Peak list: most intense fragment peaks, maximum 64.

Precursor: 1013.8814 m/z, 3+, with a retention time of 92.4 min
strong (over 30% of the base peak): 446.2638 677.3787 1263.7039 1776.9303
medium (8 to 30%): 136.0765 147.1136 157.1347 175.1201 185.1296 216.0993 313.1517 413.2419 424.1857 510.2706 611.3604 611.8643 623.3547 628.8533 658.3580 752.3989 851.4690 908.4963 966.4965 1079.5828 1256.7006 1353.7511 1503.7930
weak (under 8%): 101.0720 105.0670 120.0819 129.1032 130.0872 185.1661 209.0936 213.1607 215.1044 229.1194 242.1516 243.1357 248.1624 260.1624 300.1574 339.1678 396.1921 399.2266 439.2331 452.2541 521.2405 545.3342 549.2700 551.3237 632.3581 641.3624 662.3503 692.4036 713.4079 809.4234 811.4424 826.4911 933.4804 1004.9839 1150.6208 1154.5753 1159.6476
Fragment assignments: 175.1201: y1, 439.2331: y3, 510.2706: y4, 623.3547: y5, 752.3989: y6, 851.4690: y7, 966.4965: y8, 1079.5828: y9, 1150.6208: y10, 1263.7039: y11, 632.3581: y11²⁺, 1256.7006: b21-H2O²⁺, 300.1574: int. ALD, 399.2266: int. ALDV, 413.2419: int. LALD, 101.0720: imm(Q), 136.0765: imm(Y)
Suggested sequence: TRLLRDYQELM(+15.99)NVKLALDVEIATYR
Match probability: 0.90
Modified residues: oxidation on M11 | Elemental formula: C134H223N37O41S | Precursor error: +0.0 ppm | Intensity explained: 37% | Bonds covered: 10 of 24 | Protein match: Keratin, type II cytoskeletal 79 (KRT79, Q5XKE5) | Taxon: Homo sapiens | Measured neutral mass: 3038.622 Da | Order taken from the database: T1-K14, T23-Y24

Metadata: The sample derives from Homo sapiens. The technique used to fragment the peptides was HCD.